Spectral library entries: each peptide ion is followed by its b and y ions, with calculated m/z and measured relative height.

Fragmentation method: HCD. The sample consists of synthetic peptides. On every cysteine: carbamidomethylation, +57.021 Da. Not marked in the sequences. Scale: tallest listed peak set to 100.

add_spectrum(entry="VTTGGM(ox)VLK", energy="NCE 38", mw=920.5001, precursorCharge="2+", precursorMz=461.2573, peaks=[(147.1128, 100, "y1"), (201.1234, 42, "b2"), (260.1969, 32, "y2"), (620.3436, 25, "y6"), (721.3913, 18, "y7"), (822.4390, 14, "y8"), (359.2653, 10, "y3")])

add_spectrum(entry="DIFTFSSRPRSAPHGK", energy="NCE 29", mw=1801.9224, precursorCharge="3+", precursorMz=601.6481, peaks=[(787.9130, 100, "y14++"), (800.4050, 45, "b14++"), (714.3787, 40, "y13++"), (204.1343, 21, "y2"), (663.8549, 16, "y12++"), (229.1183, 14, "b2"), (828.9157, 14, "b15++"), (596.3151, 14, "y6"), (590.3207, 8, "y11++"), (683.3491, 8, "b12++"), (147.1128, 6, "y1"), (731.8755, 6, "b13++"), (376.1867, 3, "b3"), (546.8047, 3, "y10++"), (477.2344, 2, "b4"), (604.3146, 2, "b10++"), (849.4689, 2, "y8"), (954.4680, 1, "b8"), (425.2381, 1, "y8++"), (438.2459, 1, "y4"), (341.1932, 1, "y3"), (509.2831, 1, "y5"), (647.8306, 1, "b11++"), (844.4550, 1, "y15++"), (503.2887, 1, "y9++")])

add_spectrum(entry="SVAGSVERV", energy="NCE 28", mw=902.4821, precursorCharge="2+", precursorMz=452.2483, peaks=[(717.3890, 100, "y7"), (187.1077, 32, "b2"), (646.3519, 31, "y6"), (589.3304, 8, "y5"), (502.2984, 5, "y4"), (403.2299, 5, "y3"), (258.1448, 4, "b3"), (274.1874, 2, "y2"), (359.1981, 1, "y7++"), (315.1663, 1, "b4"), (295.1689, 1, "y5++"), (408.7323, 1, "y8++"), (323.6796, 1, "y6++"), (816.4574, 1, "y8"), (118.0863, 1, "y1"), (402.1983, 1, "b5"), (786.4105, 1, "b8"), (393.7089, 1, "b8++"), (251.6528, 1, "y4++")])

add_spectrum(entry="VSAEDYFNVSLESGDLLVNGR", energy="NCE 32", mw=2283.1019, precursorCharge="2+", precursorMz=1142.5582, peaks=[(1259.6591, 100, "y12"), (930.5003, 44, "y9"), (1059.5430, 33, "y10"), (1172.6270, 30, "y11"), (346.1833, 30, "y3"), (1472.7704, 28, "y14"), (1358.7274, 27, "y13"), (671.4199, 26, "y6"), (445.2518, 21, "y4"), (1619.8387, 20, "y15"), (175.1190, 15, "y1"), (232.1404, 13, "y2"), (502.2144, 12, "b5"), (843.4683, 12, "y8")])

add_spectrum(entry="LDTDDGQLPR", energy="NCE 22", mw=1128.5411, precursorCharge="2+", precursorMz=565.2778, peaks=[(901.4374, 100, "y8"), (229.1183, 73, "b2"), (451.2223, 69, "y8++"), (272.1717, 68, "y2"), (1016.4644, 42, "y9"), (685.3628, 38, "y6"), (800.3897, 38, "y7"), (570.3358, 34, "y5"), (385.2558, 29, "y3"), (858.3840, 20, "b8"), (330.1660, 15, "b3"), (560.2198, 14, "b5"), (445.1929, 13, "b4"), (745.2999, 13, "b7"), (508.7358, 7, "y9++"), (513.3143, 6, "y4"), (175.1190, 4, "y1"), (955.4367, 1, "b9"), (617.2413, 1, "b6"), (400.6985, 1, "y7++")])

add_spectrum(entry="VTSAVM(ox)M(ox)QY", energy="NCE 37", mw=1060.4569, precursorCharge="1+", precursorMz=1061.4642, peaks=[(359.1925, 100, "b4"), (201.1234, 49, "b2"), (457.1751, 37, "y3"), (458.2609, 29, "b5"), (310.1397, 24, "y2"), (288.1554, 14, "b3"), (182.0812, 12, "y1"), (605.2963, 10, "b6"), (604.2106, 7, "y4")])

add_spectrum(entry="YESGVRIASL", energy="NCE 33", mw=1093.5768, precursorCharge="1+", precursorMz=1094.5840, peaks=[(802.4781, 100, "y8"), (692.3362, 52, "b6"), (963.4894, 20, "b9"), (380.1452, 13, "b3"), (536.2351, 11, "b5"), (715.4461, 10, "y7"), (559.3562, 9, "y5"), (293.1132, 9, "b2"), (805.4203, 9, "b7")])

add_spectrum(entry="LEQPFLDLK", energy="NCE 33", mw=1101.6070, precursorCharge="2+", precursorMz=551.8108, peaks=[(732.4291, 100, "y6"), (243.1339, 40, "b2"), (260.1969, 32, "y2"), (375.2238, 17, "y3"), (488.3079, 13, "y4"), (635.3763, 12, "y5"), (371.1925, 11, "b3"), (147.1128, 10, "y1"), (860.4876, 10, "y7"), (989.5302, 9, "y8"), (366.7182, 5, "y6++"), (318.1918, 2, "y5++")])

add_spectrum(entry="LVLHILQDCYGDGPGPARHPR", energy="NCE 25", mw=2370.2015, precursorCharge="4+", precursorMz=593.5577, peaks=[(558.7865, 100, "y11++"), (640.3182, 53, "y12++"), (472.7623, 39, "y9++"), (720.3335, 18, "y13++"), (777.8470, 15, "y14++"), (530.2758, 13, "y10++"), (689.4709, 9, "b6"), (466.7818, 8, "b8++"), (932.5564, 7, "b8"), (480.5581, 7, "y13+++"), (213.1598, 6, "b2"), (1092.5870, 6, "b9"), (576.3868, 6, "b5"), (427.2145, 6, "y12+++"), (444.2516, 5, "y8++"), (546.7972, 5, "b9++"), (817.5294, 5, "b7"), (409.2683, 5, "b7++"), (463.3027, 4, "b4"), (561.5866, 3, "y15+++"), (753.3798, 3, "y20+++"), (790.4431, 2, "y7"), (518.9004, 2, "y14+++"), (841.8762, 2, "y15++"), (682.6623, 2, "y18+++"), (714.3530, 2, "b12++"), (137.0817, 1, "y3+++"), (954.9603, 1, "y17++"), (898.4183, 1, "y16++"), (628.3288, 1, "b10++"), (599.2812, 1, "y16+++"), (175.1190, 1, "y1"), (345.2391, 1, "b6++"), (372.8601, 1, "y11+++"), (315.5106, 1, "y9+++"), (656.8395, 1, "b11++"), (272.1717, 1, "y2"), (296.5035, 1, "y8+++"), (395.7252, 1, "y7++")])